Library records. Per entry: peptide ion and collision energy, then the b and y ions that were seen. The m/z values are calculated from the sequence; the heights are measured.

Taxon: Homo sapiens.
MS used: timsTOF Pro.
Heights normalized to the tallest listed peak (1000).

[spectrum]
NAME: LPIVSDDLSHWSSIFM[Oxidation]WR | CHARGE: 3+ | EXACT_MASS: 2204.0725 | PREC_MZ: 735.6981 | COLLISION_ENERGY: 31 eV
"Ion m/z","int","Ion"
"211.144","363","b2"
"324.228","963","b3"
"361.198","430","y2"
"423.297","363","b4"
"539.282","526","b10^2"
"625.356","156","b6"
"632.322","489","b11^2"
"633.298","615","y9^2"
"655.302","600","y4"
"675.838","207","b12^2"
"676.814","570","y10^2"
"740.383","89","b7"
"848.383","407","y13^2"
"849.430","74","b15^2"
"853.467","259","b8"
"855.418","689","y6"
"891.899","585","y14^2"
"940.499","185","b9"
"941.433","1000","y15^2"
"942.450","296","y7"
"997.975","341","y16^2"
"1046.501","407","y17^2"
"1265.588","296","y9"

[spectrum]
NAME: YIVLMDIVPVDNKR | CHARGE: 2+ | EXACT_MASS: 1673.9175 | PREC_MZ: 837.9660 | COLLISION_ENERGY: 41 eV
"Ion m/z","int","Ion"
"277.155","363","b2"
"303.214","209","y2"
"376.223","1000","b3"
"417.257","291","y3"
"489.307","192","b4"
"532.284","313","y4"
"620.348","434","b5"
"631.352","165","y5"
"728.405","758","y6"
"735.375","313","b6"
"827.473","610","y7"
"848.459","148","b7"
"940.557","137","y8"
"947.527","176","b8"
"1055.584","302","y9"
"1186.625","121","y10"
"1299.709","341","y11"
"1398.777","115","y12"

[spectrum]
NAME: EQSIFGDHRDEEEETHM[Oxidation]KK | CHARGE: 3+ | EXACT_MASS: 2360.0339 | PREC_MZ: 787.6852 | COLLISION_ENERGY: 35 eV
"Ion m/z","int","Ion"
"258.108","865","b2"
"275.208","222","y2"
"345.140","397","b3"
"395.200","310","y6^2"
"422.243","278","y3"
"459.721","714","y7^2"
"524.242","540","y8^2"
"605.293","452","b5"
"657.789","444","b11^2"
"722.310","310","b12^2"
"777.341","1000","b7"
"786.832","214","b13^2"
"792.857","357","y12^2"
"851.353","182","b14^2"
"878.881","627","y14^2"
"918.435","428","y7"
"952.416","484","y15^2"
"970.406","428","b16^2"
"1008.958","540","y16^2"
"1047.478","198","y8"
"1052.474","437","y17^2"
"1107.971","349","b18^2"

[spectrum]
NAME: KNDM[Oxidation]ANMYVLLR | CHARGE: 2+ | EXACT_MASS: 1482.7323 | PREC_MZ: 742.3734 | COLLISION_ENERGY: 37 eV
"Ion m/z","int","Ion"
"288.203","680","y2"
"401.287","840","y3"
"576.245","693","b5"
"663.419","894","y5"
"690.288","586","b6"
"794.459","1000","y6"
"908.502","427","y7"
"979.539","960","y8"
"1126.575","520","y9"
"1241.602","307","y10"
"1355.645","960","y11"

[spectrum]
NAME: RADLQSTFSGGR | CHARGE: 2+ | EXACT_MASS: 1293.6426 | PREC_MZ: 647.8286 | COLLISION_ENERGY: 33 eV
"Ion m/z","int","Ion"
"343.172","635","b3"
"523.262","428","y5"
"711.342","683","y7"
"839.401","667","y8"
"919.463","698","b8"
"952.485","1000","y9"
"1063.517","619","b10"
"1067.512","619","y10"
"1120.538","571","b11"
"1138.549","571","y11"

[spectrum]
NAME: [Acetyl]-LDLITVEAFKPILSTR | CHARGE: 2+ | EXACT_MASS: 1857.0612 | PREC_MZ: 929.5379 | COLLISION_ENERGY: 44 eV
"Ion m/z","int","Ion"
"271.129","1000","b2"
"363.199","448","y3"
"384.213","885","b3"
"476.283","260","y4"
"497.297","552","b4"
"598.345","708","b5"
"686.420","979","y6"
"814.515","479","y7"
"826.456","312","b7"
"961.583","344","y8"
"1032.620","510","y9"
"1161.663","219","y10"
"1361.779","219","y12"
"1474.863","490","y13"

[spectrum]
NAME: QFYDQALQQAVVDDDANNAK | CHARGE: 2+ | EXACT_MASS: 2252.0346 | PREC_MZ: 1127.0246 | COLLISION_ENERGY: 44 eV
"Ion m/z","int","Ion"
"276.134","411","b2"
"332.193","475","y3"
"439.198","848","b3"
"446.236","354","y4"
"517.273","158","y5"
"554.225","443","b4"
"632.300","310","y6"
"682.283","304","b5"
"747.327","1000","y7"
"753.320","437","b6"
"862.354","690","y8"
"866.404","462","b7"
"961.422","601","y9"
"994.463","405","b8"
"1060.491","411","y10"
"1122.521","437","b9"
"1131.528","285","y11"
"1193.559","285","b10"
"1259.586","424","y12"
"1292.627","386","b11"
"1387.645","76","y13"
"1391.695","63","b12"
"1500.729","209","y14"
"1571.766","76","y15"
"1621.749","260","b14"

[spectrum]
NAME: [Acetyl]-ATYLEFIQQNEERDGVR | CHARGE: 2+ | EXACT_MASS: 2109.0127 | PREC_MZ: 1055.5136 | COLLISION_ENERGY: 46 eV
"Ion m/z","int","Ion"
"331.209","1000","y3"
"378.166","376","b3"
"446.236","354","y4"
"602.337","243","y5"
"620.293","360","b5"
"731.379","312","y6"
"767.361","58","b6"
"880.445","53","b7"
"974.465","201","y8"
"1102.524","148","y9"